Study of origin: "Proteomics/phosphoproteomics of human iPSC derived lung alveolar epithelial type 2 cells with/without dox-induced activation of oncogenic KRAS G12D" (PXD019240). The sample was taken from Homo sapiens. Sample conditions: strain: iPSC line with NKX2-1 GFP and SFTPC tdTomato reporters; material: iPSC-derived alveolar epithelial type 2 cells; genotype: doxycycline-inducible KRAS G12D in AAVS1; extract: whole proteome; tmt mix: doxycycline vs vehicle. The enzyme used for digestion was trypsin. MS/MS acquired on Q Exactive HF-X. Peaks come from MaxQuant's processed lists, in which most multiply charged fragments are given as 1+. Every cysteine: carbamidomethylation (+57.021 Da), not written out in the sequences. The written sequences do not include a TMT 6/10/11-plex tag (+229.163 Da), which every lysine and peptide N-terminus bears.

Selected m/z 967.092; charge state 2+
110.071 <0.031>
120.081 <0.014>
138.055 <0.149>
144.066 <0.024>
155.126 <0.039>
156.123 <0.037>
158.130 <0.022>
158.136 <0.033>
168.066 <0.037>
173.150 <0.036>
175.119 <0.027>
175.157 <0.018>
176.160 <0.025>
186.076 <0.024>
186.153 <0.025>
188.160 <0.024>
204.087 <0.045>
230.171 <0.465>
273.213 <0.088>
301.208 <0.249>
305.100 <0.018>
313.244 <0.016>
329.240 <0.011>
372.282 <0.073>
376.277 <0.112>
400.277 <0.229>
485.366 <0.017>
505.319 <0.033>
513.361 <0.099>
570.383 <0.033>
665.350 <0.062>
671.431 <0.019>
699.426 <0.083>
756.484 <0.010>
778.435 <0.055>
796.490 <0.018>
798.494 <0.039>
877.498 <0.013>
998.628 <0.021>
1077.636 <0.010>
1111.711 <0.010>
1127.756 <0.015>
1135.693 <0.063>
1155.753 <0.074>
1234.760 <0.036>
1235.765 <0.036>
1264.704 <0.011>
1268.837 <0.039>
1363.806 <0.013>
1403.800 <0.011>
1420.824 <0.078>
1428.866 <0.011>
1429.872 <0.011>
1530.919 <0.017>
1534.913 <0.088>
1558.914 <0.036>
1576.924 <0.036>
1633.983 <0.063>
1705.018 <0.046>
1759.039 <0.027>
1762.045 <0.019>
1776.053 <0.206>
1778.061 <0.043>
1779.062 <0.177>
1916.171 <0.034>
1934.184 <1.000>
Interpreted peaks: [(376.277, "y1"), (505.319, "y2"), (665.350, "y3"), (778.435, "y4"), (1135.693, "y5"), (1234.760, "y6"), (1363.806, "y7"), (1420.824, "y8"), (301.208, "b1"), (400.277, "b2"), (513.361, "b3"), (570.383, "b4"), (699.426, "b5"), (798.494, "b6"), (1155.753, "b7"), (1268.837, "b8"), (1428.866, "b9"), (1403.800, "y8-NH3"), (273.213, "a1"), (372.282, "a2"), (485.366, "a3"), (671.431, "a5"), (1127.756, "a7"), (230.171, "cleaved tag"), (1235.765, "y6 13C"), (1429.872, "b9 13C")]
Best candidate: AVLGEVKLCEK
Confidence: firm
Other contenders: none in contention
Chemical formula: C78[13C]12H156N17[15N]3O23S | Theoretical neutral mass: 1932.1687 Da | Bond coverage: 10 of 10 | From protein: Elongation factor 1-gamma (EEF1G, P26641) | Position in protein: 202-212 | Measured neutral mass: 1932.169 Da